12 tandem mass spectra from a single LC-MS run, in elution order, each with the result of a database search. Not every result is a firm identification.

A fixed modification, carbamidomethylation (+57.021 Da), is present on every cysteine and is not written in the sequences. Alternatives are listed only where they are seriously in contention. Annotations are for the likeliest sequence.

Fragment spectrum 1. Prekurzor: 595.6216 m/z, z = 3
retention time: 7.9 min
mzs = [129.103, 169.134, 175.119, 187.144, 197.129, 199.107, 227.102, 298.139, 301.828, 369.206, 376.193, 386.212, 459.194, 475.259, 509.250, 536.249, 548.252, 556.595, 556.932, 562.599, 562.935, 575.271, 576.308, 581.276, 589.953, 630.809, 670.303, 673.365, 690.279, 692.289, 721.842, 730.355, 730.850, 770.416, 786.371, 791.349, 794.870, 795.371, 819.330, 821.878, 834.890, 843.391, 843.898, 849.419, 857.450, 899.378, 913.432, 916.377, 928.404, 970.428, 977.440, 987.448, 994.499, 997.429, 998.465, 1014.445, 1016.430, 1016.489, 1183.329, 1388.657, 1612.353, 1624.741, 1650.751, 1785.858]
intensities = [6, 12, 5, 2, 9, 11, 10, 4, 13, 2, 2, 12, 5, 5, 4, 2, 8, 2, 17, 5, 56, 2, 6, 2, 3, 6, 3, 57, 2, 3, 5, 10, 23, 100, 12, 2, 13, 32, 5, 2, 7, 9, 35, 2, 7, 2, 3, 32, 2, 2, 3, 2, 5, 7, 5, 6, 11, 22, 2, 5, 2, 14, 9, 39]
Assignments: 175.119 -> y1 +R | 376.193 -> y3 +NS | 475.259 -> y4 +V | 576.308 -> y5 +T | 673.365 -> y6 +P | 770.416 -> y7 +P | 857.450 -> y8 +S | 994.499 -> y9 +H | 1388.657 -> y12 +E(+21.98)KD | 730.355 -> y13^2 +A | 794.870 -> y14^2 +E | 843.391 -> y15^2 +P | 562.599 -> y15^3 | 197.129 -> b2 +VP | 791.349 -> b7 | 928.404 -> b8 +H | 721.842 -> y13-NH3^2 | 786.371 -> y14-NH3^2 | 834.890 -> y15-NH3^2 | 997.429 -> b9-H2O | 169.134 -> a2 | 589.953 -> precursor-NH3^3 | 298.139 -> int PEA | 692.289 -> int PEAE(+21.98)KD
Top candidate: VPEAEKDHSPPTVNSR with a sodium ion in place of a proton (+21.982 Da) (unlocalised)
ID confidence: 0.90
Observed mass: 1783.843 Da

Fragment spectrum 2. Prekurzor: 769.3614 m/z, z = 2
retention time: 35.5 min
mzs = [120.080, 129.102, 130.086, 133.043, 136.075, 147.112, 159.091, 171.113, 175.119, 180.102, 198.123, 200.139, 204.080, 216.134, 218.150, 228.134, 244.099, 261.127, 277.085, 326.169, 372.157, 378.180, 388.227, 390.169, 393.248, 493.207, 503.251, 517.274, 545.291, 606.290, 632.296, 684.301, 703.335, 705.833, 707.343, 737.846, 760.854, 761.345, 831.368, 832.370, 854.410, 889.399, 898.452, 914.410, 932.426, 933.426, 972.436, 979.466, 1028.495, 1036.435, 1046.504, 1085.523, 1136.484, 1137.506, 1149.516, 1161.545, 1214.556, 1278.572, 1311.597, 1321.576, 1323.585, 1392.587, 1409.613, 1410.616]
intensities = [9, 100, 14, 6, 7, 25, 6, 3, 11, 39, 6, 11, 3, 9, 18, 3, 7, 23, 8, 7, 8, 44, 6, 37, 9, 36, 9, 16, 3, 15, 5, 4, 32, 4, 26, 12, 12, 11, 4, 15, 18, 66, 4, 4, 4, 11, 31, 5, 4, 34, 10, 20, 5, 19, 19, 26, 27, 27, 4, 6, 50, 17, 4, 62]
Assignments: 147.112 -> y1 +K | 218.150 -> y2 +A | 378.180 -> y3 +C | 493.207 -> y4 +D | 606.290 -> y5 +I | 707.343 -> y6 +T | 854.410 -> y7 +F | 1409.613 -> y12 | 216.134 -> b2 +KS | 932.426 -> b8 | 129.102 -> y1-H2O | 130.086 -> y1-NH3 | 200.139 -> y2-H2O | 1392.587 -> y12-NH3 | 198.123 -> b2-H2O | 914.410 -> b8-H2O | 120.080 -> imm(F) | 133.043 -> imm(C(cam)) | 159.091 -> imm(W)
Top candidate: KSWN(-17.03)GQFTIDCAK
ID confidence: 0.60
Alternatives: KSWNGQ(-17.03)FTIDCAK, 0.10
Localization is not certain.
Observed mass: 1536.708 Da

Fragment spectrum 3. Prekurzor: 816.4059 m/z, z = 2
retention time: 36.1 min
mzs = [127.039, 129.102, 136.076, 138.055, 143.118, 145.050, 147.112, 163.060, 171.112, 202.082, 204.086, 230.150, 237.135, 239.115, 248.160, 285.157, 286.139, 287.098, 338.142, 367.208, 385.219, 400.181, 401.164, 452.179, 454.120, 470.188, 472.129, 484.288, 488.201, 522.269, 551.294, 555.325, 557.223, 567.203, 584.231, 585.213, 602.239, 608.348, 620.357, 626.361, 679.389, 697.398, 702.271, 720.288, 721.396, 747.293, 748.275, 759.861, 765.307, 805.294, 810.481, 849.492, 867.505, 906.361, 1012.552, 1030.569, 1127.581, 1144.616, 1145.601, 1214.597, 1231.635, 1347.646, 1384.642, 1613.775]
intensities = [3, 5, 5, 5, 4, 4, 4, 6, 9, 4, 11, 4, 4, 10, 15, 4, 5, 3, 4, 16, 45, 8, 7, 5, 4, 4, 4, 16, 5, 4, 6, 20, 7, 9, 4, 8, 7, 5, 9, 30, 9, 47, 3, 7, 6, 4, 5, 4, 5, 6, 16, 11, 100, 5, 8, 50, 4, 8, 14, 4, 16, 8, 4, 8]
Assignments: 147.112 -> y1 +K | 248.160 -> y2 +T | 385.219 -> y3 +H | 484.288 -> y4 +V | 555.325 -> y5 +A | 626.361 -> y6 +A | 697.398 -> y7 +A | 810.481 -> y8 +L | 867.505 -> y9 +G | 1030.569 -> y10 +Y | 1144.616 -> y11 +N | 1231.635 -> y12 +S | 759.861 -> y15^2 +GN(+0.98)D | 171.112 -> b2 +LG | 286.139 -> b3 +N(+0.98) | 401.164 -> b4 +D | 488.201 -> b5 +S | 602.239 -> b6 +N | 765.307 -> b7 +Y | 1384.642 -> b14 | 129.102 -> y1-H2O | 230.150 -> y2-H2O | 367.208 -> y3-H2O | 608.348 -> y6-H2O | 679.389 -> y7-H2O | 849.492 -> y9-H2O | 1012.552 -> y10-H2O | 1127.581 -> y11-NH3 | 470.188 -> b5-H2O | 584.231 -> b6-H2O | 585.213 -> b6-NH3 | 747.293 -> b7-H2O | 748.275 -> b7-NH3 | 805.294 -> b8-NH3 | 143.118 -> a2 | 202.082 -> int SN | 237.135 -> int VH | 239.115 -> int HT | 136.076 -> imm(Y)
Top candidate: LGN(+0.98)DSNYGLAAAVHTK
ID confidence: 0.85
Matched intensity: 78% | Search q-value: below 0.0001 | Observed mass: 1630.797 Da

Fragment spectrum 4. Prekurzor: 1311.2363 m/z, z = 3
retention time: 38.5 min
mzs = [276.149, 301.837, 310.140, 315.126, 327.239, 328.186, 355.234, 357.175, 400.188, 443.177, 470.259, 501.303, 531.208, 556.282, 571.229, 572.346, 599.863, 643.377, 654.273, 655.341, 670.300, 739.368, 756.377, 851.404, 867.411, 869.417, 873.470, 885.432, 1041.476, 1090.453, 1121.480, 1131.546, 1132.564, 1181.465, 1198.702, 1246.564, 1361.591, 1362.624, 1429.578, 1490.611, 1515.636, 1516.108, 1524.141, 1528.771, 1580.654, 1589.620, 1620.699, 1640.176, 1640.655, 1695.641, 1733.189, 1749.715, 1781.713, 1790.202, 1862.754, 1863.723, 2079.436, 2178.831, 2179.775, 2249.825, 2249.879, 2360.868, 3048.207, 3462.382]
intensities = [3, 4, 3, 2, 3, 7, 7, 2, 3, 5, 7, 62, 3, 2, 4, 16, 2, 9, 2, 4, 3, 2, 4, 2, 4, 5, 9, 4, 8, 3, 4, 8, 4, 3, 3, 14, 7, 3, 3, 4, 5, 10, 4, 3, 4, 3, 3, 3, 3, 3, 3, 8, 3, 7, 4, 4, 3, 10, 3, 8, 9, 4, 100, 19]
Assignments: 501.303 -> y4 | 572.346 -> y5 +A | 643.377 -> y6 +A | 873.470 -> y8 +TE | 1131.546 -> y10 +EE | 1246.564 -> y11 +D | 1361.591 -> y12 +D | 2178.831 -> y19 | 2249.879 -> y20 +A | 1524.141 -> y27^2 | 3462.382 -> y31 | 355.234 -> b4 | 470.259 -> b5 +N(+0.98) | 655.341 -> b7 +GQ | 756.377 -> b8 +T | 885.432 -> b9 +E | 1515.636 -> y27-NH3^2 | 739.368 -> b8-NH3 | 867.411 -> b9-H2O | 327.239 -> a4 | 328.186 -> int IVN(+0.98) | 443.177 -> int PTED | 670.300 -> int PTEDQV
Top candidate: AAIVN(+0.98)GQTEPTEDQVQAGEEDEEEDDEETEAAPKEK
ID confidence: 0.90
Matched intensity: 47% | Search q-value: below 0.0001 | Observed mass: 3930.687 Da

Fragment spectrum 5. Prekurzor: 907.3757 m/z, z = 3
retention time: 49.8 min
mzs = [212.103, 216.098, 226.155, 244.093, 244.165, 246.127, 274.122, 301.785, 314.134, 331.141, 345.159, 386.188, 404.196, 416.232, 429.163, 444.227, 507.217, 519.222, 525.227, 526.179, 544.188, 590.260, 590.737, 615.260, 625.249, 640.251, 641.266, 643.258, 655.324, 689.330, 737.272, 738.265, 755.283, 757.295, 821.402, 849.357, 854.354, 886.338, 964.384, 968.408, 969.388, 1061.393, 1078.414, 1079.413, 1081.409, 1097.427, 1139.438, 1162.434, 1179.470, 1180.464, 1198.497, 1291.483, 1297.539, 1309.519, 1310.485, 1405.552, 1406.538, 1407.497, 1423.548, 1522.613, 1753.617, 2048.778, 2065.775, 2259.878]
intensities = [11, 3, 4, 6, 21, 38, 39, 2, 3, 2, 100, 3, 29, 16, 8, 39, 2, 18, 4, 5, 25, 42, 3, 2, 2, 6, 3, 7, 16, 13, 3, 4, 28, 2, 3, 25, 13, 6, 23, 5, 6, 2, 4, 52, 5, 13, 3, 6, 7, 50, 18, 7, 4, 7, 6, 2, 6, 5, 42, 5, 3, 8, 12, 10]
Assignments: 244.165 -> y2 +PK | 404.196 -> y3 +C | 519.222 -> y4 +D | 590.260 -> y5 +A | 689.330 -> y6 +V | 849.357 -> y7 +C | 964.384 -> y8 +D | 1079.413 -> y9 +N(+0.98) | 1180.464 -> y10 +T | 590.737 -> y10^2 | 1423.548 -> y12 +NE | 1522.613 -> y13 +V | 2065.775 -> y18 | 274.122 -> b2 +CI | 345.159 -> b3 +A | 444.227 -> b4 +V | 655.324 -> b6 +PN | 1198.497 -> b11 | 226.155 -> y2-H2O | 386.188 -> y3-H2O | 1061.393 -> y9-H2O | 1291.483 -> y11-H2O | 2048.778 -> y18-NH3 | 1081.409 -> y19-H2O^2 | 2259.878 -> y20-NH3 | 1179.470 -> y21-H2O^2 | 821.402 -> b8-H2O | 246.127 -> a2 | 416.232 -> a4 | 212.103 -> int PN | 216.098 -> int NE-CO | 244.093 -> int NE | 314.134 -> int PSE | 331.141 -> int CVA | 429.163 -> int PSED | 525.227 -> int PNPSE | 544.188 -> int PSEDD | 643.258 -> int PSEDDV
Top candidate: CIAVPNPSEDDVNETN(+0.98)DCVADCPK
ID confidence: 0.98
Matched intensity: 83% | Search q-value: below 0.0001 | Observed mass: 2719.105 Da

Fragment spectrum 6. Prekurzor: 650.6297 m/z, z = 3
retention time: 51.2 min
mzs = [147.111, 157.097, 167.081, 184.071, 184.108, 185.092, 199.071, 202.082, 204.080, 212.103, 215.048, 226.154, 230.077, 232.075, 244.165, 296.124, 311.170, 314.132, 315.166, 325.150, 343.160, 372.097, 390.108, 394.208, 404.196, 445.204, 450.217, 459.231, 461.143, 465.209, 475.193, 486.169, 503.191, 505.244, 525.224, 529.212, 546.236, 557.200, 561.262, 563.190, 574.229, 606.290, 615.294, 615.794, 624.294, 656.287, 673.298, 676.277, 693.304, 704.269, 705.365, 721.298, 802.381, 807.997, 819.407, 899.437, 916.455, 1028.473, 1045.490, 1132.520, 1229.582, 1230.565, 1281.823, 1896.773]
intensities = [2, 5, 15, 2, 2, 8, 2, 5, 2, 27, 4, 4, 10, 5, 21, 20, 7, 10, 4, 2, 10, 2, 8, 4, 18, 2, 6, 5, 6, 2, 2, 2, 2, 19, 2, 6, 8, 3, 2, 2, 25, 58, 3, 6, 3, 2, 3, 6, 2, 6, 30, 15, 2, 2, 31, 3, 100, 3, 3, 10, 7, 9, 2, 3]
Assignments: 147.111 -> y1 +K | 244.165 -> y2 +P | 404.196 -> y3 +C | 505.244 -> y4 +T | 606.290 -> y5 +T | 705.365 -> y6 +V | 819.407 -> y7 +N | 916.455 -> y8 +P | 1045.490 -> y9 +E | 1132.520 -> y10 +S | 1229.582 -> y11 +P | 615.294 -> y11^2 | 232.075 -> b2 +AC | 461.143 -> b4 +NN(+0.98) | 574.229 -> b5 +I | 721.298 -> b6 +F | 226.154 -> y2-H2O | 802.381 -> y7-NH3 | 899.437 -> y8-NH3 | 450.217 -> y8-NH3^2 | 1028.473 -> y9-NH3 | 557.200 -> b5-NH3 | 704.269 -> b6-NH3 | 204.080 -> a2 | 546.236 -> a5 | 693.304 -> a6 | 157.097 -> int PS-CO | 167.081 -> int PS-H2O | 184.108 -> int PN-CO | 185.092 -> int PS | 202.082 -> int NN(+0.98)-CO | 212.103 -> int PN | 230.077 -> int NN(+0.98) | 296.124 -> int PSE-H2O | 311.170 -> int PNV | 314.132 -> int PSE | 315.166 -> int NVT | 343.160 -> int NN(+0.98)I | 390.108 -> int CNN(+0.98) | 503.191 -> int CNN(+0.98)I | 624.294 -> int PSEPNV | 673.298 -> int PNVTTC
Top candidate: ACNN(+0.98)IFPSEPNVTTCPK
ID confidence: 0.60
Alternatives: ACN(+0.98)NIFPSEPNVTTCPK, 0.40
Localization is not certain.
Observed mass: 1948.867 Da

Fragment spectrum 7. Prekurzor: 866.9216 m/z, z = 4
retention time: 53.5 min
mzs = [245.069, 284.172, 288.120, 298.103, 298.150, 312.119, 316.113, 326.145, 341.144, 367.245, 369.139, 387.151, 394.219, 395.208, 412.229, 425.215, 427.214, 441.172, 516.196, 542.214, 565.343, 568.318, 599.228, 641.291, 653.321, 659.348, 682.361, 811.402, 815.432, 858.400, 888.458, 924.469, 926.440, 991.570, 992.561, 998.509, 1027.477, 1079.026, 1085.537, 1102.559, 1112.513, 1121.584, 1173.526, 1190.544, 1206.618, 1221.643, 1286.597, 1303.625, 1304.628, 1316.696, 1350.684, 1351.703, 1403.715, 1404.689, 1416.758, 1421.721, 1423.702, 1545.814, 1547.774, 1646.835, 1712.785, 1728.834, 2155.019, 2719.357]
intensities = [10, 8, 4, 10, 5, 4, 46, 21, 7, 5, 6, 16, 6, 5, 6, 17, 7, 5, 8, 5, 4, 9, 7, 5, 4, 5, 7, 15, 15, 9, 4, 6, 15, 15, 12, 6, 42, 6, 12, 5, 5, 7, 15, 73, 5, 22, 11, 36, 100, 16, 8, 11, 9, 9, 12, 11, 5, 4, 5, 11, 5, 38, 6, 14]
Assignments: 284.172 -> y2 +HK | 412.229 -> y3 +Q | 568.318 -> y5 +GV | 682.361 -> y6 +N | 811.402 -> y7 +E | 926.440 -> y8 +D | 1027.477 -> y9 +T | 1190.544 -> y10 +Y | 1303.625 -> y11 +I | 316.113 -> b3 +ADE | 387.151 -> b4 +A | 516.196 -> b5 +E | 1112.513 -> b10 | 394.219 -> y3-H2O | 395.208 -> y3-NH3 | 1173.526 -> y10-NH3 | 1286.597 -> y11-NH3 | 1350.684 -> y24-H2O^2 | 298.103 -> b3-H2O | 369.139 -> b4-H2O | 599.228 -> b6-H2O | 288.120 -> a3 | 326.145 -> int PNN | 367.245 -> int PLR | 425.215 -> int PNNV | 441.172 -> int DPNN | 565.343 -> int PLRPT | 1304.628 -> y11 13C
Top candidate: ADEAETEPLRPTPITDPNNVIYTDENGVQHK as its M+1 isotope
ID confidence: 0.65
Alternatives: ADEAETEPLRPTPITDPN(+0.98)NVIYTDENGVQHK, 0.15; ADEAETEPLRPTPITDPNN(+0.98)VIYTDENGVQHK, 0.10
Observed mass: 3463.657 Da (M+1 peak)

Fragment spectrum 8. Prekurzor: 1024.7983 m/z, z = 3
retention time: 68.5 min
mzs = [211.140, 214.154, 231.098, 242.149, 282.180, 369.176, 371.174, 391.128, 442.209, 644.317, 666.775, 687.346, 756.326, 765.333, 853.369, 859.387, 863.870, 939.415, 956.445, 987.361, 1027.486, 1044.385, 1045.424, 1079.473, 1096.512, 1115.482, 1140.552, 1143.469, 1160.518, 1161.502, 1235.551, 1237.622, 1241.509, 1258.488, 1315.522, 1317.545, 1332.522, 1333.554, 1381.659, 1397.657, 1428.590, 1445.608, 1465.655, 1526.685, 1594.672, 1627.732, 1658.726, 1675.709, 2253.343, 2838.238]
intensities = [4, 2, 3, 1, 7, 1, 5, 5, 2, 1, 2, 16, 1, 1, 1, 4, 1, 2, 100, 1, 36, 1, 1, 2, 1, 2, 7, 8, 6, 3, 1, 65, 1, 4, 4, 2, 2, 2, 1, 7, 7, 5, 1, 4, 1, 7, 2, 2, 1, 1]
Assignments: 687.346 -> y5 | 859.387 -> y7 +GD | 956.445 -> y8 +P | 1027.486 -> y9 +A | 1140.552 -> y10 +I | 1237.622 -> y11 +P | 1397.657 -> y12 +C | 1526.685 -> y13 +E | 1627.732 -> y14 +T | 242.149 -> b2 +QL | 1160.518 -> b10 | 666.775 -> b12^2 +N(+0.98)G | 1445.608 -> b13 +I | 1675.709 -> b15 +TE | 939.415 -> y8-NH3 | 1143.469 -> b10-NH3 | 1258.488 -> b11-NH3 | 1315.522 -> b12-NH3 | 1428.590 -> b13-NH3 | 765.333 -> b14-NH3^2 | 1658.726 -> b15-NH3 | 1235.551 -> b23-NH3^2 | 214.154 -> a2 | 231.098 -> int TE | 282.180 -> int PIA | 371.174 -> int CPI | 391.128 -> int TEC | 442.209 -> int CPIA
Top candidate: QLESFHM(+15.99)DGVN(+0.98)GITECPIAPGDTFTYR
ID confidence: 0.90
Matched intensity: 90% | Observed mass: 3071.373 Da

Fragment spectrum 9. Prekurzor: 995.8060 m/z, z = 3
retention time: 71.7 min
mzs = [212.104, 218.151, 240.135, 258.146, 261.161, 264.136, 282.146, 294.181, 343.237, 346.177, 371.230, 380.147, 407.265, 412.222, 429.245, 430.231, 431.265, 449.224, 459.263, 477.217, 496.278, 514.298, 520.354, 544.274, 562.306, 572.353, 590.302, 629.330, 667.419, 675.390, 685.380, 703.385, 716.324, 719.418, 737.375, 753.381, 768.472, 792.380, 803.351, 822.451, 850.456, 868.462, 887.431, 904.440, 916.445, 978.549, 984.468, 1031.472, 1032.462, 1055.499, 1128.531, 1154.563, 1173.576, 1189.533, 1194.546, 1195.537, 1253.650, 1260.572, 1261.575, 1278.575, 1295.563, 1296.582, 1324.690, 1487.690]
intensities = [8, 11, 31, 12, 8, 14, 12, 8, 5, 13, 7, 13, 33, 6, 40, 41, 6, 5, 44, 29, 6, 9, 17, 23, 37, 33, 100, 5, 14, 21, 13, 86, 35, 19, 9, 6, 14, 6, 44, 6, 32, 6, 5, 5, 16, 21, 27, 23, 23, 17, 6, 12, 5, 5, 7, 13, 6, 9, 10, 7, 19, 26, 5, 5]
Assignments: 218.151 -> y2 +AK | 429.245 -> y4 +PN | 544.274 -> y5 +D | 716.324 -> y7 +GN(+0.98) | 803.351 -> y8 +S | 916.445 -> y9 +I | 1031.472 -> y10 +D | 1194.546 -> y11 +Y | 1295.563 -> y12 +T | 258.146 -> b3 +GTV | 371.230 -> b4 +I | 904.440 -> b8 | 1278.575 -> b12 | 412.222 -> y4-NH3 | 1032.462 -> y20-H2O^2 | 240.135 -> b3-H2O | 629.330 -> b6-H2O | 887.431 -> b8-NH3 | 1189.533 -> b11-H2O | 1260.572 -> b12-H2O | 1261.575 -> b12-NH3 | 343.237 -> a4 | 380.147 -> int TYD
Top candidate: GTVIFEQESESAPTTITYDISGN(+0.98)DPNAK
ID confidence: 0.85
Matched intensity: 31% | Observed mass: 2984.396 Da

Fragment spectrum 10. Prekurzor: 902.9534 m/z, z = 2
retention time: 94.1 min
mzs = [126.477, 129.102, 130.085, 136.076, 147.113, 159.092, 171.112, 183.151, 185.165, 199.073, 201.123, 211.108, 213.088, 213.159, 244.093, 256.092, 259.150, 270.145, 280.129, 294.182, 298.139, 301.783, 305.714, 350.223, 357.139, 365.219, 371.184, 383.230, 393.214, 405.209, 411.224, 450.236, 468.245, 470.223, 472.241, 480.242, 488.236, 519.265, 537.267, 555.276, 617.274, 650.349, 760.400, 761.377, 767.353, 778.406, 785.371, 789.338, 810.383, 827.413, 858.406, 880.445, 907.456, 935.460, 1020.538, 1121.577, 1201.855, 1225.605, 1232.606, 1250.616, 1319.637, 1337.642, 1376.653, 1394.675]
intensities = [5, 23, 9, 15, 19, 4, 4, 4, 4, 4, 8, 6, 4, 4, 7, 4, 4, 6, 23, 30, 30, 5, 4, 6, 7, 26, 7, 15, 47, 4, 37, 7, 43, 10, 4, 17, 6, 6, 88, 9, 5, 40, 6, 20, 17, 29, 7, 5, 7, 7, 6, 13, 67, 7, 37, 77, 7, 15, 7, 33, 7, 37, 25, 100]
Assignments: 147.113 -> y1 +K | 294.182 -> y2 +F | 480.242 -> y4 +GE | 537.267 -> y5 +G | 650.349 -> y6 +I | 778.406 -> y7 +Q | 907.456 -> y8 +E | 1020.538 -> y9 +L | 1121.577 -> y10 +T | 1250.616 -> y11 +E | 1337.642 -> y12 +S | 1394.675 -> y13 +G | 211.108 -> b2 +IN(-17.03) | 298.139 -> b3 +S | 411.224 -> b4 +I | 468.245 -> b5 +G | 555.276 -> b6 +S | 785.371 -> b8 +ET | 129.102 -> y1-H2O | 130.085 -> y1-NH3 | 405.209 -> y3-H2O | 519.265 -> y5-H2O | 760.400 -> y7-H2O | 761.377 -> y7-NH3 | 1232.606 -> y11-H2O | 1319.637 -> y12-H2O | 1376.653 -> y13-H2O | 280.129 -> b3-H2O | 393.214 -> b4-H2O | 450.236 -> b5-H2O | 767.353 -> b8-H2O | 880.445 -> b9-H2O | 270.145 -> a3 | 383.230 -> a4 | 171.112 -> int IG | 201.123 -> int SI | 244.093 -> int GGE | 472.241 -> int TLEQ
Top candidate: IN(-17.03)SIGSETLEQIGGEFK
ID confidence: 0.75
Observed mass: 1803.892 Da

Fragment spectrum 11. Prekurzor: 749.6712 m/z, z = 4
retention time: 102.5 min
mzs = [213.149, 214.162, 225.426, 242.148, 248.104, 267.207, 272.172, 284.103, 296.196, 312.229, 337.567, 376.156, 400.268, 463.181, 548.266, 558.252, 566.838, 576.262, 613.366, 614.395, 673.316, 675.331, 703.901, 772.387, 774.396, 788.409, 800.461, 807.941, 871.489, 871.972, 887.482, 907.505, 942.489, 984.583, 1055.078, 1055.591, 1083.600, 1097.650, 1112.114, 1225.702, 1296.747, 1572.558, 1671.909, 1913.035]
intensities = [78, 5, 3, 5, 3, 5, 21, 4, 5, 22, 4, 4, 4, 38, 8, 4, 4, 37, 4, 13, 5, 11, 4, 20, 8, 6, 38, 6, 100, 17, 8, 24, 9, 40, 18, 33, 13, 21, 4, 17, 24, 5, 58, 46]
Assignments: 272.172 -> y2 +PR | 400.268 -> y3 +K | 614.395 -> y5 +LT | 800.461 -> y7 +GE | 871.489 -> y8 +A | 984.583 -> y9 +I | 1097.650 -> y10 +L | 1225.702 -> y11 +Q | 613.366 -> y11^2 | 1296.747 -> y12 +A | 807.941 -> y14^2 +W(+3.99)Q | 1671.909 -> y15 +G | 871.972 -> y16^2 +A | 907.505 -> y17^2 +A | 1913.035 -> y18 +V | 1055.078 -> y20^2 +PV | 312.229 -> b3 +VLV | 774.396 -> b7 | 887.482 -> b8 +L | 1083.600 -> b10 +PV | 703.901 -> y13-H2O^2 | 242.148 -> int QL | 248.104 -> int GW(+3.99) | 296.196 -> int PVV | 376.156 -> int GW(+3.99)Q | 463.181 -> int PSYD | 576.262 -> int PSYDL | 673.316 -> int PSYDLP
Top candidate: VLVPSYDLPVVAAGW(+3.99)QAQLIAGELTKPR
ID confidence: 0.85
Matched intensity: 75% | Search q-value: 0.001 | Observed mass: 2994.656 Da

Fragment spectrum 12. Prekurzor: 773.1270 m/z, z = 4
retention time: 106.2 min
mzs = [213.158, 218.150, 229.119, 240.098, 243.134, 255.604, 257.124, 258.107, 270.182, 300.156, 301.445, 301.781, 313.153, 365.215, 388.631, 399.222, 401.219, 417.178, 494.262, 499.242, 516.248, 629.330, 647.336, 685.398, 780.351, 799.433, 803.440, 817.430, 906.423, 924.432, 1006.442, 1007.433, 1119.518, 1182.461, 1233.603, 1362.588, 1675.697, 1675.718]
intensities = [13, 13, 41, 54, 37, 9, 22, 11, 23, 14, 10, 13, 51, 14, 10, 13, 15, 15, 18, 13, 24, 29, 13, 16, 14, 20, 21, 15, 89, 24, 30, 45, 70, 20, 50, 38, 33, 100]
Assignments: 218.150 -> y2 +AK | 365.215 -> y3 +F | 494.262 -> y4 +E | 924.432 -> y7 +W(+15.99)LD | 1362.588 -> y11 | 1675.718 -> y14 +PTD | 229.119 -> b2 +LD | 300.156 -> b3 +A | 647.336 -> b6 +FTV | 817.430 -> b8 +IG | 906.423 -> y7-H2O | 629.330 -> b6-H2O | 799.433 -> b8-H2O | 213.158 -> int VI | 240.098 -> int EQ-H2O | 243.134 -> int LE | 257.124 -> int QQ | 258.107 -> int EQ | 270.182 -> int VIG | 399.222 -> int GVLE
Top candidate: LDAFTVIGVLEQQPTDGEDHW(+15.99)LDEFAK
ID confidence: 0.35
Observed mass: 3088.479 Da

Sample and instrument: Sample: Sordaria macrospora. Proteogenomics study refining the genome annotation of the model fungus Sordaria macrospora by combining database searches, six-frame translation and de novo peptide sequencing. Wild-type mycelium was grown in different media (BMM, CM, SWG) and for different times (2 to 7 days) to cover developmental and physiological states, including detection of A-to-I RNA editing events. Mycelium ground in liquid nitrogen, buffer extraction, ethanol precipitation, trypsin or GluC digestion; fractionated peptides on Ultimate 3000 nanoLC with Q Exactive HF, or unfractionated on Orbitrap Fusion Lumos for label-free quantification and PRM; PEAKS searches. Sample details: strain: R19027 (wild type); genotype: wild type; genome: PRJNA391581; material: mycelium; time: 7 days; medium: BMM liquid medium; method: trypsin digestion, pH 8. The proteins had been digested by trypsin.